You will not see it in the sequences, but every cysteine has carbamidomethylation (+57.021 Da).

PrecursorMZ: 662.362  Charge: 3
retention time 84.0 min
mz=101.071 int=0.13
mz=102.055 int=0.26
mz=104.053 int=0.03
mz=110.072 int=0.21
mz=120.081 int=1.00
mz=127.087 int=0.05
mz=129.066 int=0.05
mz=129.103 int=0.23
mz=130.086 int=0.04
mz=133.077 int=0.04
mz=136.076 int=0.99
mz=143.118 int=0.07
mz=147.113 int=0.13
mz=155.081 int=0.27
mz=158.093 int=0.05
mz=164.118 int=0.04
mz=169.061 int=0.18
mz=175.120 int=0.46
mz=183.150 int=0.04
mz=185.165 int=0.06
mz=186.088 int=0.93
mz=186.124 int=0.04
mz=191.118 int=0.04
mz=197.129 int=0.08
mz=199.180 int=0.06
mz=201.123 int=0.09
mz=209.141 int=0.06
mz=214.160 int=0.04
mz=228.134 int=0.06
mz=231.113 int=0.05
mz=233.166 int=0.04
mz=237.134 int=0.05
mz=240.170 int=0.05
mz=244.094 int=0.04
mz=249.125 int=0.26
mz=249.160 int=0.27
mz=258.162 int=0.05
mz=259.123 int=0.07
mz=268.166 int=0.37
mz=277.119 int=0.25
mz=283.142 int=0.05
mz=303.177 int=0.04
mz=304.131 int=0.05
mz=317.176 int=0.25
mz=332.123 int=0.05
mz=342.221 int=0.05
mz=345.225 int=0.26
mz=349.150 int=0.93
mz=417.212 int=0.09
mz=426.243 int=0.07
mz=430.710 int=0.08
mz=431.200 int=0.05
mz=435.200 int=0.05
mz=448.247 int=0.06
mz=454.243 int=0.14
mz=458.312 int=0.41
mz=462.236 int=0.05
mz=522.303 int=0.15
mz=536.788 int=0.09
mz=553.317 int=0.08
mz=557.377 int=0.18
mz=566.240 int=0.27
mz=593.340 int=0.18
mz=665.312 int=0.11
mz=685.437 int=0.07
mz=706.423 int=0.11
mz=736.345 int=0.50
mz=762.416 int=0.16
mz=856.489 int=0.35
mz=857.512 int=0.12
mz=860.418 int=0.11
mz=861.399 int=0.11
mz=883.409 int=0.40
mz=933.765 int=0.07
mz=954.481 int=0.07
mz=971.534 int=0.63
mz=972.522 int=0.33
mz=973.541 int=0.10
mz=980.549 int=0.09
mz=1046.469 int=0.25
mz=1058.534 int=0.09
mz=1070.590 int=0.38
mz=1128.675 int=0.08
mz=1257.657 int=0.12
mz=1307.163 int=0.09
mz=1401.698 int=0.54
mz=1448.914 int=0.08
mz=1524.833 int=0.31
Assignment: GQYIPGLWVDGNQVLAVR
Chance of being right: 90%
Modified residues: none | Chemical formula: C91H141N25O25 | Cleavages seen: 11 of 17 | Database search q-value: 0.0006 | Organism: Drosophila melanogaster
Ion assignments: 101.071 [immonium Q], 136.076 [immonium Y], 158.093 [a2], 169.061 [b2-NH3], 175.120 [y1], 186.088 [b2], 268.166 [int(IPG)], 332.123 [b3-NH3], 345.225 [y3], 349.150 [b3], 454.243 [int(PGLW)], 458.312 [y4], 462.236 [b4], 553.317 [int(PGLWV)], 557.377 [y5], 685.437 [y6], 762.416 [y14++], 856.489 [y8], 971.534 [y9], 1070.590 [y10]
Likely interfering peptide: EFYFAVMMER (2+, m/z 661.80): 277.119 [b2], 435.200 [y3], 566.240 [y4], 665.312 [y5], 736.345 [y6]

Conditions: Biological source: Drosophila melanogaster. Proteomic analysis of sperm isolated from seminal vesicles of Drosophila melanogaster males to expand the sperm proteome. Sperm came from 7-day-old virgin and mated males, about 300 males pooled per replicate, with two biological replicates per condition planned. Conditions of this sample: strain: w1118; material: sperm from seminal vesicles; time: 7 days old; medium: cornmeal medium. Protease for the digest: trypsin. Analysis was carried out on Q Exactive.